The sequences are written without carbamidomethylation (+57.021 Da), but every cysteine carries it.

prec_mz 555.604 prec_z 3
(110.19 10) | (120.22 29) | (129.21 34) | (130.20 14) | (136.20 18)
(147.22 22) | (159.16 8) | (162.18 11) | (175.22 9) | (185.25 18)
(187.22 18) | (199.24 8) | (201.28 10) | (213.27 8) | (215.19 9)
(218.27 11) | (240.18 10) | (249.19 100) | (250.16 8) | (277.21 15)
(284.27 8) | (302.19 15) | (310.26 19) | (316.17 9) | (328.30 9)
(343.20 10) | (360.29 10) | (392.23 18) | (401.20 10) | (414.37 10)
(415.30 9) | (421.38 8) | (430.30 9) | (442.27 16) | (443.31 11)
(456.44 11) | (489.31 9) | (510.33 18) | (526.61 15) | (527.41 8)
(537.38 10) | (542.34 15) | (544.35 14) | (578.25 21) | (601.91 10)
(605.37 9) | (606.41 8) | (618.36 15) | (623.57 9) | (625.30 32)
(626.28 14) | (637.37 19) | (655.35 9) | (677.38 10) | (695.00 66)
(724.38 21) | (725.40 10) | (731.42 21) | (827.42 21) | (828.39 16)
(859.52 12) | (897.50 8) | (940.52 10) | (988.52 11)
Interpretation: (+26.02)-SYDADVEKLEEAAAK (0.85); or anything else (0.15)
Bond coverage: 12 of 14
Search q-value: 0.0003
Source protein: Uncharacterized protein (SPN3US_0053, G5DEE6)
Protein positions: 346-360
Taxon: Salmonella phage
Precursor neutral mass: 1663.790 Da
Order not shown by the fragments: S1-Y2
Peak annotations:
y(1)	147.22
y(2)	218.27
y(4)	360.29
y(5)	489.31
y(6)	618.36
y(7)	731.42
y(8)	859.52
y(8)^2	430.30
y(9)	988.52
y(10)^2	544.35
y(11)^2	601.91
y(12)^2	637.37
y(13)^2	695.00
b(2)	277.21
b(3)	392.23
b(5)	578.25
b(6)	677.38
b(13)^2	724.38
y(1)-18	129.21
y(8)-18^2	421.38
a(2)	249.19
immonium Y	136.20

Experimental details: Organism of origin: Salmonella phage SPN3US. Sample conditions: material: cells; medium: M9CA medium with glucose. The sample was digested using trypsin. Instrument of acquisition: Orbitrap Fusion Lumos. Fragment m/z values are accurate only to about 0.5.